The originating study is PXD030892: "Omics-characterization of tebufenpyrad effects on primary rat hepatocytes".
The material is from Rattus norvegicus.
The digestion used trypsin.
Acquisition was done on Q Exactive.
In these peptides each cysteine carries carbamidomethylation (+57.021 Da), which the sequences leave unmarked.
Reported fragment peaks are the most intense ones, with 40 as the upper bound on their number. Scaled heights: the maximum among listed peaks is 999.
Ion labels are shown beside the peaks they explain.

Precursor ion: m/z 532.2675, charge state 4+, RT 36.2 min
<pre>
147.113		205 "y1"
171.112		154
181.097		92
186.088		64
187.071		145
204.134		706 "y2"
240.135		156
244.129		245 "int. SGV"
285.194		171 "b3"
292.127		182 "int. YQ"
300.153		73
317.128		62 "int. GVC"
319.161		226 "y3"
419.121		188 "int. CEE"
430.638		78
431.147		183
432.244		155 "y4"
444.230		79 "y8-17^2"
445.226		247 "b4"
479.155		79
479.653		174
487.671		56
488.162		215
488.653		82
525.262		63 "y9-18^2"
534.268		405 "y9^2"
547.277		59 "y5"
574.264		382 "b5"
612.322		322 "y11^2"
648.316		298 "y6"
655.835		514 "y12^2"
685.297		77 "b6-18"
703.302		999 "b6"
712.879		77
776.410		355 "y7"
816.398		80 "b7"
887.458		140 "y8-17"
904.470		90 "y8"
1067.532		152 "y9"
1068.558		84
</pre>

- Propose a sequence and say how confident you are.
  KGVCEEISGVYQKTDIDGK (prob. 99%)